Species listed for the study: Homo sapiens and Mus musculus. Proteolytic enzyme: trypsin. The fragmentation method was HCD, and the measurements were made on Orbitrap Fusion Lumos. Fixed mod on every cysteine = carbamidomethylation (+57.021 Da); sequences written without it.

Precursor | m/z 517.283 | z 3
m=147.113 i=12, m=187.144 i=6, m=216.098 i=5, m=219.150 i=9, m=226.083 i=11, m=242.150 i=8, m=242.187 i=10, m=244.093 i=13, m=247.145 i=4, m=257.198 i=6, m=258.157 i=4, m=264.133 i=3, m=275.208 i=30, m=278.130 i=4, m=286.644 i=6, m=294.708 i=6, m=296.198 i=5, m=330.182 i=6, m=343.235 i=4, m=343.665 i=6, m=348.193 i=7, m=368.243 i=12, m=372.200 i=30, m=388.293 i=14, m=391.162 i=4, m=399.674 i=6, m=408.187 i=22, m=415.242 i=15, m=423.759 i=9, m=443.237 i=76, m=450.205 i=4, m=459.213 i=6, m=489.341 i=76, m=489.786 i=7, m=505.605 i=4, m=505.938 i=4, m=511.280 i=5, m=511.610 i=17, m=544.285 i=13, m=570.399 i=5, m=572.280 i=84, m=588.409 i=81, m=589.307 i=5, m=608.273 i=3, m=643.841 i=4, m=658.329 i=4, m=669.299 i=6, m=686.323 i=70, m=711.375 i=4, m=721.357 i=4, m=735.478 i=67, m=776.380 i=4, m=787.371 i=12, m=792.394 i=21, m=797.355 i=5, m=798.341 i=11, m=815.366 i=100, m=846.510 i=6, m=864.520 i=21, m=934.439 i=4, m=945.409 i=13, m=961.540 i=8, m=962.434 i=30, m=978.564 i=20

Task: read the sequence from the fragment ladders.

Precursor m/z 517.283 at 3+ works out to 1548.827 Da neutral mass.

For the y series, read from the C-terminus and start from water plus a proton (19.018):
y1 147.113: +128.095 = K
y2 275.208: +128.095 = K
y3 388.293: +113.085 = L/I
y4 489.341: +101.048 = T
y5 588.409: +99.068 = V
y6 735.478: +147.069 = F
y7 864.520: +129.042 = E
y8 978.564: +114.044 = N
From the last y ion to the intact peptide (MH+): 571.27 = a stretch of undetermined residues

b series, reading in from the N-terminus, initial value a proton (1.007):
b2 258.157: +257.150 = a gap that fits E + K, or R + T (order open)
b3 372.200: +114.043 = N
b4 443.237: +71.037 = A
b5 572.280: +129.043 = E
b6 686.323: +114.043 = N
b7 815.366: +129.043 = E
b8 962.434: +147.068 = F

Putting the steps together: [gap 257.150]NAENEFVTLKK. This is not a full sequence. L = Leu or Ile.

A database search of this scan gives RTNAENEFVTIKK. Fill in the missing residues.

Gap 257.150 -> RT (257.149)
Calculated mass 1548.826 Da; observed 1548.827 Da.

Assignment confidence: 99%
Fragment ions: 147.11 [y1] | 216.10 [internal-TN] | 219.15 [internal-FV-CO] | 226.08 [internal-EN-H2O] | 242.19 [internal-IK] | 244.09 [internal-EN] | 247.15 [internal-FV] | 257.20 [y2-H2O] | 258.16 [b2] | 275.21 [y2] | 278.13 [b5-NH3(2+)] | 286.64 [b5(2+)] | 294.71 [y5(2+)] | 330.18 [internal-FVT-H2O] | 343.24 [internal-TIK] | 343.67 [b6(2+)] | 348.19 [internal-FVT] | 368.24 [y6(2+)] | 372.20 [b3] | 388.29 [y3] | 391.16 [internal-NEF] | 399.67 [b7-NH3(2+)] | 408.19 [b7(2+)] | 415.24 [a4] | 423.76 [y7-H2O(2+)] | 443.24 [b4] | 489.34 [y4] | 489.79 [y8(2+)] | 511.28 [parent-H2O(3+)] | 511.61 [parent-NH3(3+)] | 544.29 [a5] | 570.40 [y5-H2O] | 572.28 [b5] | 588.41 [y5] | 658.33 [a6] | 669.30 [b6-NH3] | 686.32 [b6] | 735.48 [y6] | 787.37 [a7] | 797.36 [b7-H2O] | 798.34 [b7-NH3] | 815.37 [b7] | 846.51 [y7-H2O] | 864.52 [y7] | 934.44 [a8] | 945.41 [b8-NH3] | 961.54 [y8-NH3] | 962.43 [b8] | 978.56 [y8]